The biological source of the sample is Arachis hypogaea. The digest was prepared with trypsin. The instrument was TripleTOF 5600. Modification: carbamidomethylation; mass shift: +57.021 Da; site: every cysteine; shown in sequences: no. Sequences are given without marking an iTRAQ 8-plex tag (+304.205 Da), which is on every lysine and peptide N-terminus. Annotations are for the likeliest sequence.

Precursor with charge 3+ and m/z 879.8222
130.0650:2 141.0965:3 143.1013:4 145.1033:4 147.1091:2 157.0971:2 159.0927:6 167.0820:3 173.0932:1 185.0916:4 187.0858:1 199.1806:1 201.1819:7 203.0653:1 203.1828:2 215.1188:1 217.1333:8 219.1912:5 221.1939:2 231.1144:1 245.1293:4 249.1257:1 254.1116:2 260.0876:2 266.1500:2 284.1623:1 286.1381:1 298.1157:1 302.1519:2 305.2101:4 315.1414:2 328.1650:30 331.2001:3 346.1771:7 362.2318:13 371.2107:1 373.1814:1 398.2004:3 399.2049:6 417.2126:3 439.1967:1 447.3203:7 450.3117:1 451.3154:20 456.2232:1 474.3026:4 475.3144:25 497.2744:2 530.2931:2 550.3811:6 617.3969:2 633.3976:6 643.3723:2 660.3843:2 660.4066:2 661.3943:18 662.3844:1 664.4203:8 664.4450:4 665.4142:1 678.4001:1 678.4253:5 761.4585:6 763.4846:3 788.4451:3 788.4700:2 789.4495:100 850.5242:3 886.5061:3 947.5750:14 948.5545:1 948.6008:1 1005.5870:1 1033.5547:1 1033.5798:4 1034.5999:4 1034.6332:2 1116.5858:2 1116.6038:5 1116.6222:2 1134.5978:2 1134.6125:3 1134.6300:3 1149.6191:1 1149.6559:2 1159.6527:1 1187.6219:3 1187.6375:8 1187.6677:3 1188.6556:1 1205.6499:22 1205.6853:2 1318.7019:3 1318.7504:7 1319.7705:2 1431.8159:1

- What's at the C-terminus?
  The residue is lysine (K).

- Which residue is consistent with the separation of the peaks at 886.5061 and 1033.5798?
  The observed gap, 147.0737, agrees with the residue mass of phenylalanine (F), 147.0684.

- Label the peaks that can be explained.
  451.3154 y(1) +K, 550.3811 y(2) +V, 664.4203 y(3) +N, 763.4846 y(4) +V, 850.5242 y(5) +S, 947.5750 y(6) +P, 474.3026 y(6)(2+), 1034.5999 y(7) +S, 1149.6559 y(8) +D, 660.3843 y(10)(2+) +LG, 362.2318 b(1) +G, 475.3144 b(2) +L, 661.3943 b(3) +W, 789.4495 b(4) +Q, 886.5061 b(5) +P, 1033.5798 b(6) +F, 1134.6300 b(7) +T, 1205.6499 b(8) +A, 1318.7504 b(9) +L, 1431.8159 b(10) +L, 643.3723 b(3)-H2O, 1116.6222 b(7)-H2O, 1187.6375 b(8)-H2O, 1188.6556 b(8)-NH3, 447.3203 a(2), 633.3976 a(3), 761.4585 a(4), 157.0971 int. SP-CO, 167.0820 int. SP-H2O, 185.0916 int. SP, 203.0653 int. DS, 217.1333 int. PF-CO, 245.1293 int. PF, 260.0876 int. GDS, 286.1381 int. LGD, 315.1414 int. WQ, 398.2004 int. PSVN, 417.2126 int. PFTA, 530.2931 int. PFTAL, 159.0927 W immonium, 305.2101 tag ion

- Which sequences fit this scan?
  GLWQPFTALLGDSPSVNVK
Estimated probability: 99%

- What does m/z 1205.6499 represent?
  The ion at m/z 1205.6499 is b(8), corresponding to the first 8 residues (GLWQPFTA), charge 1+.

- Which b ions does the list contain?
  b1, b2, b3, b4, b5, b6, b7, b8, b9 and b10.

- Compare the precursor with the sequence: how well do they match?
  By calculation the m/z is 879.8335, which means an error of -12.9 ppm.

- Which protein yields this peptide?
  ATP synthase subunit gamma (Ahy_A10g047851, A0A445B3M2), residues 83 to 101 (other genes whose proteins hold it: 1).